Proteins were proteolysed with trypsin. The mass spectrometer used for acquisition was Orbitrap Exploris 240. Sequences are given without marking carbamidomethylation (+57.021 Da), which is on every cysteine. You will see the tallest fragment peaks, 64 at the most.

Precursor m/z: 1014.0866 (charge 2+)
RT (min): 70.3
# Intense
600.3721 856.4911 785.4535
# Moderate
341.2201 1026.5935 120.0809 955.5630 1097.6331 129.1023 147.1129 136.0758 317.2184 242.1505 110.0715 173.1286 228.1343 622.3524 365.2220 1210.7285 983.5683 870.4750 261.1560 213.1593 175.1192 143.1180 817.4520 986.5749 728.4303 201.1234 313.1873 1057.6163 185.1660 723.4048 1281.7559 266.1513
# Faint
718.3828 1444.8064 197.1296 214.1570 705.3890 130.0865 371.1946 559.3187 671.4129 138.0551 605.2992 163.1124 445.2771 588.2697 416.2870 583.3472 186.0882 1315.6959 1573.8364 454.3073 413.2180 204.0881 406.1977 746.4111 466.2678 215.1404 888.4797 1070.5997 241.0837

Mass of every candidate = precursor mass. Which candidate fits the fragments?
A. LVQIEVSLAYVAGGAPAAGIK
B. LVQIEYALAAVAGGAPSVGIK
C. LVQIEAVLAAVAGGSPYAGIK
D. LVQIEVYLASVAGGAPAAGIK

Answer B: LVQIEYALAAVAGGAPSVGIK.

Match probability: 90%
Peaks accounted for:
129.1023 y1-H2O
130.0865 y1-NH3
136.0758 imm. Y
147.1129 y1
185.1660 a2
186.0882 AGG internal
213.1593 b2
214.1570 QI-CO internal
228.1343 VQ internal
242.1505 QI internal
313.1873 AAVA internal
317.2184 y3
341.2201 b3
371.1946 QIE internal
406.1977 IEY internal
416.2870 y4
454.3073 b4
583.3472 b5
600.3721 y6
671.4129 y7
728.4303 y8
746.4111 b6
785.4535 y9
817.4520 b7
856.4911 y10
955.5630 y11
983.5683 b9-H2O
1026.5935 y12
1097.6331 y13
1210.7285 y14
1281.7559 y15
1444.8064 y16